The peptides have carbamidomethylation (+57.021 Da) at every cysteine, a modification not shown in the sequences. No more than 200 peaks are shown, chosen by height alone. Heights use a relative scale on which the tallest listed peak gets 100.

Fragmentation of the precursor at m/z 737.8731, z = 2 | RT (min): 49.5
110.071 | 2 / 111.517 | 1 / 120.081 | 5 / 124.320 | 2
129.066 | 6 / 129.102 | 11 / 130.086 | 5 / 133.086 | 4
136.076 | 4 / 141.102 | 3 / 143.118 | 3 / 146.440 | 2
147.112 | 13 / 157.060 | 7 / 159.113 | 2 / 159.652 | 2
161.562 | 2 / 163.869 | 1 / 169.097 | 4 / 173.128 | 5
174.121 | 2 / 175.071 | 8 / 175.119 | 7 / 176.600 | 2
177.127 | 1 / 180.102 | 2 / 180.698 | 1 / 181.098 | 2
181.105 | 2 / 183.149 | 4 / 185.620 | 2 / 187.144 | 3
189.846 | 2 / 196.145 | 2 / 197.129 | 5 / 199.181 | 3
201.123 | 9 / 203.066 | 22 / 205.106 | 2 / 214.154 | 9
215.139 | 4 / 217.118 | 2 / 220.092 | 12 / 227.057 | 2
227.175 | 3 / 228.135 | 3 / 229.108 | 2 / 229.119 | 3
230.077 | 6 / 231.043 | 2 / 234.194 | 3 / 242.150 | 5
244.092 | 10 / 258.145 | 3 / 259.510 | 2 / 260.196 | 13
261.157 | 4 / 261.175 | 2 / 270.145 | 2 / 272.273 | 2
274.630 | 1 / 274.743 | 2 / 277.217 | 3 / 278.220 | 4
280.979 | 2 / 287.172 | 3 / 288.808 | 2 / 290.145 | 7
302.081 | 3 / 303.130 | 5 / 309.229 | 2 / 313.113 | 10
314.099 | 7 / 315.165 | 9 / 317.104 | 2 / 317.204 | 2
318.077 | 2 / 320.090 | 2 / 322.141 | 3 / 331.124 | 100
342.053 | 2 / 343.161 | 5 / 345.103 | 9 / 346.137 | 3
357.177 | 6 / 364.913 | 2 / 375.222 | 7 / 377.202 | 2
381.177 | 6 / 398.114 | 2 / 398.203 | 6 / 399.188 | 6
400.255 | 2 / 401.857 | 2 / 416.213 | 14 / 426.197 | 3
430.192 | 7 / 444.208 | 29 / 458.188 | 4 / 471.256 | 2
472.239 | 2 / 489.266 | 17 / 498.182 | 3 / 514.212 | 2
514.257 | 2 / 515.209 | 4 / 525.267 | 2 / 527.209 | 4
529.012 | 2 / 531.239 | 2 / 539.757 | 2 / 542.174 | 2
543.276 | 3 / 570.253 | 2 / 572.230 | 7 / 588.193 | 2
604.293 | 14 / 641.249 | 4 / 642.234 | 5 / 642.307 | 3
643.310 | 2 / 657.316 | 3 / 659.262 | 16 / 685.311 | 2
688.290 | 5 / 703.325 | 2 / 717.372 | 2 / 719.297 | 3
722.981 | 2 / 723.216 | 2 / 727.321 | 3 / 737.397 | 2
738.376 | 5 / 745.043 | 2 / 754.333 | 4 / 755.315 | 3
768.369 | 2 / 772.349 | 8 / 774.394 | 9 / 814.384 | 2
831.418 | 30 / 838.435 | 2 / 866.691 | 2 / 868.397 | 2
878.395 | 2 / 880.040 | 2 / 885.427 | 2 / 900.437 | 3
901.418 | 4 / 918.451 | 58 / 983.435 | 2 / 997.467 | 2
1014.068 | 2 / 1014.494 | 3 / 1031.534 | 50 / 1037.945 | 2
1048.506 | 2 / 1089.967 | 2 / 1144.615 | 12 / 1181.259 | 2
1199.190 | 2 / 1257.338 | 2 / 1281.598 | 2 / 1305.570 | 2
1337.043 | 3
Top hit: SDQIISGGIDNDIK [secure]
Modifications: none; Intensity explained: 60%; From protein: U5 small nuclear ribonucleoprotein 40 kDa protein (SNRNP40, Q96DI7); Taxon: Homo sapiens; Measured neutral mass: 1473.732 Da; Order not shown by the fragments: S1-D2
Peak annotations:
| m/z | ion |
|---|---|
| 331.124 | b3 |
| 918.451 | y9 |
| 1031.534 | y10 |
| 831.418 | y8 |
| 444.208 | b4 |
| 203.066 | b2 |
| 489.266 | y4 |
| 416.213 | y8^2 |
| 604.293 | y5 |
| 147.112 | y1 |
| 260.196 | y2 |
| 1144.615 | y11 |
| 129.102 | y1-18 |
| 244.092 | internal DQ |
| 313.113 | b3-18 |
| 315.165 | internal ISGG |
| 214.154 | internal QI-28 |
| 345.103 | internal DND |
| 201.123 | internal IS |
| 774.394 | y7 |
| 175.071 | a2 |
| 314.099 | b3-17 |
| 375.222 | y3 |
| 230.077 | internal DN |
| 357.177 | internal DQI |
| 242.150 | internal QI |
| 173.128 | internal IS-28 |
| 130.086 | y1-17 |
| 343.161 | internal IDN |
| 303.130 | a3 |
| 458.188 | internal IDND |
| 901.418 | y9-17 |
| 227.175 | internal II |
| 199.181 | internal II-28 |
| 900.437 | y9-18 |
| 228.135 | internal GGI |
| 229.119 | internal ID |
| 258.145 | internal ISG |
| 426.197 | b4-18 |
| 471.256 | y4-18 |
| 717.372 | y6 |
| 472.239 | y4-17 |

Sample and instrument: The sample was taken from Homo sapiens. The sample: clinical group: histologically normal; time: adult; material: B cells; extract: basic reversed-phase peptide fractionation; method: basic reversed-phase fractionation, LTQ Orbitrap Elite; fraction: 21. Fragmented by HCD.